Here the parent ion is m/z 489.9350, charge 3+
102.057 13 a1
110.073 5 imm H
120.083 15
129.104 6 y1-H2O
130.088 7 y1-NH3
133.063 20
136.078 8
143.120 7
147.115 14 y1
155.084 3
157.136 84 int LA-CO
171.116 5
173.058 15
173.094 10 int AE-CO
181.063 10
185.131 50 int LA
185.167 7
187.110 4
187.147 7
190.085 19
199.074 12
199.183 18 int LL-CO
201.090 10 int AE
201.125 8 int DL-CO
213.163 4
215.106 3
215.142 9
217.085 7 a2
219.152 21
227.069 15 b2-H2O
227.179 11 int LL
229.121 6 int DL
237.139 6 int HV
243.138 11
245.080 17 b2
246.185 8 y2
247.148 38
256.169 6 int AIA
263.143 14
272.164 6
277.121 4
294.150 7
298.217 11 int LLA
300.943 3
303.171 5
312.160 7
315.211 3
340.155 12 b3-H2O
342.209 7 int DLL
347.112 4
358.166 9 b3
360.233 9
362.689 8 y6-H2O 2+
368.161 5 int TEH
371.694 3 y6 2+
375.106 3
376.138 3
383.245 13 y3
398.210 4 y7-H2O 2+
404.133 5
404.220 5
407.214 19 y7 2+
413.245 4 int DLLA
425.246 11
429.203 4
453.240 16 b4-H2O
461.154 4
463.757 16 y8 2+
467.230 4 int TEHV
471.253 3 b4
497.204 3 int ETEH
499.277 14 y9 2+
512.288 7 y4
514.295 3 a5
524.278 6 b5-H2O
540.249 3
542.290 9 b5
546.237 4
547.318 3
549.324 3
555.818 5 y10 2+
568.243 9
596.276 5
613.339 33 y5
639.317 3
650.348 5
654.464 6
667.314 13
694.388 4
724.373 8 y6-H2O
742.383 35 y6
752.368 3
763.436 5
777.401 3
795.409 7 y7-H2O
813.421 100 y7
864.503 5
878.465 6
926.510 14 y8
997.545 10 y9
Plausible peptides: {"EDLLAIAETEHVK": 0.99}
Modifications: none; Molecular formula: C64H106N16O23; Cleavages seen: 11 of 12; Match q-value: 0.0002; Residues the ladder does not order: E1-D2

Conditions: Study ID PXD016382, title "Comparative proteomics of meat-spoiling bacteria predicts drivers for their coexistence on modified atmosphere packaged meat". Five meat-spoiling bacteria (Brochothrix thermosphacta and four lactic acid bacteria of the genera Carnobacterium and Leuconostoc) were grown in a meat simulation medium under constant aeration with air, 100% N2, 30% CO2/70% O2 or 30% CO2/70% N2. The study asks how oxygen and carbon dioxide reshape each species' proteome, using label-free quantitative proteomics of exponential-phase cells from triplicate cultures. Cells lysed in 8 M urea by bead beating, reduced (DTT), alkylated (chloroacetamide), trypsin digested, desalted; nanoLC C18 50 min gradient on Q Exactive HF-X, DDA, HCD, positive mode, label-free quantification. Conditions of this sample: material: bacterial cells; medium: meat simulation medium; time: exponential growth phase. The protease here was trypsin. For these measurements the instrument was Q Exactive HF-X and fragmentation was done by HCD.